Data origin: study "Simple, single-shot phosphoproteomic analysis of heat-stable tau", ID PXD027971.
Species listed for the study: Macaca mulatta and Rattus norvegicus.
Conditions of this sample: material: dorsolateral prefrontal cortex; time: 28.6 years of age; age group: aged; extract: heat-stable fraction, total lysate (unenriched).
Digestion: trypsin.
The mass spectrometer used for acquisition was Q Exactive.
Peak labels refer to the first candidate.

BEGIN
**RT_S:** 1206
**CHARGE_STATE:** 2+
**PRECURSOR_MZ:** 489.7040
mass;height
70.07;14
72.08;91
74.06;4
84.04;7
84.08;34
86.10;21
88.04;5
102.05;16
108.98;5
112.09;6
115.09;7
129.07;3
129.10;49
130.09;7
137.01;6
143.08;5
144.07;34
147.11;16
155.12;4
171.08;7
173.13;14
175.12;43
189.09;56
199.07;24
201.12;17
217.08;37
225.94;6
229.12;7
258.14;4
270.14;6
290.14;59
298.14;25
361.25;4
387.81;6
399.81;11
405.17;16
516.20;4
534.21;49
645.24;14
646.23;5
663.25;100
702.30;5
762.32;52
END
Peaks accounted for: 175.12: y1; 290.14: y2; 405.17: y3; 534.21: y4; 663.25: y5; 762.32: y6; 217.08: b2; 516.20: y4-H2O; 645.24: y5-H2O; 646.23: y5-NH3; 199.07: b2-H2O; 298.14: b3-H2O; 88.04: a1; 189.09: a2; 173.13: int TV-CO; 201.12: int TV; 229.12: int VE; 72.08: V immonium; 74.06: T immonium; 84.04: E-H2O immonium; 102.05: E immonium; 112.09: R-NH3 immonium
Possible peptides:
1) DTVEEDDR [0.99]
Theoretical neutral mass: 977.3938 Da
Precursor error: -0.3 ppm
Bonds covered: 6 of 7
Measured neutral mass: 977.393 Da
Order not shown by the fragments: D1-T2